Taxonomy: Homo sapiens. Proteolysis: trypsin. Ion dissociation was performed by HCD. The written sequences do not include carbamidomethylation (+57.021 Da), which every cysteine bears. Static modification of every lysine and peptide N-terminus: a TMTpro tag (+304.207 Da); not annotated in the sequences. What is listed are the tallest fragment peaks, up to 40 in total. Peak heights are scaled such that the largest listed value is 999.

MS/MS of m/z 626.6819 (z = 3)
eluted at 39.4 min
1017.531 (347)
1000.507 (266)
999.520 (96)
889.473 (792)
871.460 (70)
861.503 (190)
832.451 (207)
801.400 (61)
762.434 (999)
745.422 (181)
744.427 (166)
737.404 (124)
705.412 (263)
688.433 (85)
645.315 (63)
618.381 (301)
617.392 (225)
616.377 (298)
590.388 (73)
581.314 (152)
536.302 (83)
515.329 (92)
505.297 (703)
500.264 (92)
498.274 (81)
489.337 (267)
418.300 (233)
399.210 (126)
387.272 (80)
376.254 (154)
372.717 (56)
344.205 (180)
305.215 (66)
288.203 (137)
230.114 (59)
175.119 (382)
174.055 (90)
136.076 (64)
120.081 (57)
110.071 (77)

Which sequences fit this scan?
AEISGVQGSETQVLR
P(correct): 99%
Not ruled out: none in contention

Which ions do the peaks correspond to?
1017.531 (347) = y9
1000.507 (266) = y9-NH3
999.520 (96) = y9-H2O
889.473 (792) = y8
871.460 (70) = y8-H2O
861.503 (190) = b6
832.451 (207) = y7
801.400 (61) = ?
762.434 (999) = b5
745.422 (181) = y6
744.427 (166) = b5-H2O
737.404 (124) = ?
705.412 (263) = b4
688.433 (85) = ?
645.315 (63) = ?
618.381 (301) = b3
617.392 (225) = ?
616.377 (298) = y5
590.388 (73) = a3
581.314 (152) = ?
536.302 (83) = ?
515.329 (92) = y4
505.297 (703) = b2
500.264 (92) = y9-H2O++
498.274 (81) = ?
489.337 (267) = ?
418.300 (233) = ?
399.210 (126) = ?
387.272 (80) = y3
376.254 (154) = b1
372.717 (56) = ?
344.205 (180) = ?
305.215 (66) = cleaved tag
288.203 (137) = y2
230.114 (59) = TQ internal
175.119 (382) = y1
174.055 (90) = ?
136.076 (64) = ?
120.081 (57) = ?
110.071 (77) = ?

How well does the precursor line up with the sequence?
The theoretical value, m/z 626.6799, yields a relative error of +3.2 ppm.

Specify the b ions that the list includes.
b1, b2, b3, b4, b5 and b6.

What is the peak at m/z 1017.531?
The peak at m/z 1017.531 comes from y9, that is, the last 9 residues (QGSETQVLR), charge 1+.